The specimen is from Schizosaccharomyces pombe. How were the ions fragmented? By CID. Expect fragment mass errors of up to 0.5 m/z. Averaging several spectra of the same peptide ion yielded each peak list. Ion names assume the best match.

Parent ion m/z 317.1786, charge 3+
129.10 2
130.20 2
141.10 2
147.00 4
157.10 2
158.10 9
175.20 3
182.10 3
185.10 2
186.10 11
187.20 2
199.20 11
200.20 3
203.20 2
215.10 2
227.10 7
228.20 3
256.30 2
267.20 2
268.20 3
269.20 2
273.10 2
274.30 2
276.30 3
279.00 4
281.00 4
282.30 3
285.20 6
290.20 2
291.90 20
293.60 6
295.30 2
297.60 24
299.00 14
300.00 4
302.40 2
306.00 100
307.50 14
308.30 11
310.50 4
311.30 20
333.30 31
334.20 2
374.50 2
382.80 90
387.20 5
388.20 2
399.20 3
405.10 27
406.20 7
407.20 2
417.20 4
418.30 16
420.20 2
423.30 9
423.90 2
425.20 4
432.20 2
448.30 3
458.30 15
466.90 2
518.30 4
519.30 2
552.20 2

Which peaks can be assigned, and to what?
158.10,a2
186.10,b2
311.30,p-18(3+)
333.30,y6(2+)
382.80,y7(2+)
418.30,y8(2+)

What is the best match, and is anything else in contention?
  NAVINGPHK (high)

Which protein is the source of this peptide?
DNA-directed RNA polymerase I subunit rpa1 (rpa1, P15398), residues 529 to 537.

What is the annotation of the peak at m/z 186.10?
The peak at m/z 186.10 is the ion b2, which here means the first 2 residues (NA), charge 1+.

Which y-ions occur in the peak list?
y6, y7 and y8.